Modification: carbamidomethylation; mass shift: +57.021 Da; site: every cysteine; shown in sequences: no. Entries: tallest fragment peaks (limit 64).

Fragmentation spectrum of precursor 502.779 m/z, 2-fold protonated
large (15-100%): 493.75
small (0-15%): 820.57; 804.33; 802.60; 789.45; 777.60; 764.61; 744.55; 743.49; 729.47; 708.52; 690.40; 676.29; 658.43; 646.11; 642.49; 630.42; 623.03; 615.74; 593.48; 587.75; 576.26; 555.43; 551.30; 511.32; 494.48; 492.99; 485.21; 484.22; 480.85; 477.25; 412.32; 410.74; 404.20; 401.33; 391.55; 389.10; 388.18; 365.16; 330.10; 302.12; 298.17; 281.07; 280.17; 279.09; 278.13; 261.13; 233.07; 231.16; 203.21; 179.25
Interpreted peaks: parent-H2O^2+ (493.75) | y4 (511.32) | b4-NH3 (477.25) | y3 (412.32) | y5 (658.43) | b5-NH3 (576.26) | y6 (729.47) | b5 (593.48) | y6^2+ (365.16) | b3-NH3 (330.10)
Potential peptides:
* QFAFVNFK[Label:2H(4)] 0.99
Molecular formula: C50H65[2H]4N11O11
Matched intensity: 58%
Bonds covered: 4 of 7
Species: Homo sapiens
Neutral mass: 1003.543 Da

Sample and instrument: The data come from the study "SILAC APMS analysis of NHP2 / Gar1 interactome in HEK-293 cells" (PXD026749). organism=Homo sapiens. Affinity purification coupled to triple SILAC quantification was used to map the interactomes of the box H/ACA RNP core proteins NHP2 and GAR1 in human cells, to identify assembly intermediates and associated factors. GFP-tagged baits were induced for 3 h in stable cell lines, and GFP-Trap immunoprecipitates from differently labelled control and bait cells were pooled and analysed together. Experimental condition: strain: HEK293 Flp-In T-REx; material: GFP-Trap immunoprecipitate from whole-cell extract; treatment: doxycycline induction of GFP-tagged bait; time: 3 h induction; extract: SDS-PAGE gel slices, in-gel trypsin digest; mixed silac conditions: parental control cells (light), GFP-NHP2 (medium), GFP-GAR1 (heavy). Digestion was done with trypsin. The peptides were measured on LTQ Orbitrap Elite. Low-resolution MS/MS; allow 0.5 m/z on fragment masses.